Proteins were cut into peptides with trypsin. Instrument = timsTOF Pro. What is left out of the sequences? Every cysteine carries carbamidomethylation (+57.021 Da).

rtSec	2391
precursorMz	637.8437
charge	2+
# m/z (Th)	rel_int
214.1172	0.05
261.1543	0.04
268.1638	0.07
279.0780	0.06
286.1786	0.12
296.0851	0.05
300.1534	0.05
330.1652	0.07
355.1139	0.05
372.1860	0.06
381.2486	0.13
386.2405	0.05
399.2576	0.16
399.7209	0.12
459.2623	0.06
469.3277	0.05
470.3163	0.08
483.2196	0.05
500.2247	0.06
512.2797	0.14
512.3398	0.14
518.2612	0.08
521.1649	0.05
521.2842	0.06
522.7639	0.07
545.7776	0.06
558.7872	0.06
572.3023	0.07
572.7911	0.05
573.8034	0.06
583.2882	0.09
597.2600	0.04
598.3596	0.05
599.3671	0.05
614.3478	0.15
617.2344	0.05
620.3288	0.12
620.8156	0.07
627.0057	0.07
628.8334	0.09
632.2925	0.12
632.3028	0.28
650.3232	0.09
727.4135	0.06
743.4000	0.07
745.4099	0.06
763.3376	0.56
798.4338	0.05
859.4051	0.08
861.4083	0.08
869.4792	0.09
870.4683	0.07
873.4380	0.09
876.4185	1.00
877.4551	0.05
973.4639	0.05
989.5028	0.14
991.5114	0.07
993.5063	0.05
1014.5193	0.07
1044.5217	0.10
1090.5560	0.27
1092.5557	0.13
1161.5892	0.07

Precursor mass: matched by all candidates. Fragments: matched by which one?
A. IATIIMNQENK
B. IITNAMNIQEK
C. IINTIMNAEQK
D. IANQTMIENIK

Chosen: A (IATIIMNQENK). Compare the matched b and y ions: 13 for A, 1 for B, 1 for C and 3 for D.

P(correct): 0.99
Annotated peaks:
| m/z | ion |
|---|---|
| 876.4185 | y(7) |
| 763.3376 | y(6) |
| 632.3028 | y(5) |
| 1090.5560 | y(9) |
| 399.2576 | b(4) |
| 512.3398 | b(5) |
| 989.5028 | y(8) |
| 381.2486 | b(4)-H2O |
| 286.1786 | b(3) |
| 628.8334 | prec-H2O++ |
| 518.2612 | y(4) |
| 859.4051 | y(7)-NH3 |
| 268.1638 | b(3)-H2O |
| 1161.5892 | y(10) |
| 1014.5193 | b(9) |
| 372.1860 | y(3)-H2O |
| 545.7776 | y(9)++ |
| 459.2623 | int TIIM |
| 572.7911 | y(10)-NH3++ |
| 261.1543 | y(2) |
Probable second peptide in the scan: KAVVAEEAAATEEVEAAPK, charge 3, m/z 638.33; its peaks: y(4) 386.2405, y(6) 614.3478, b(8) 798.4338, y(10) 1044.5217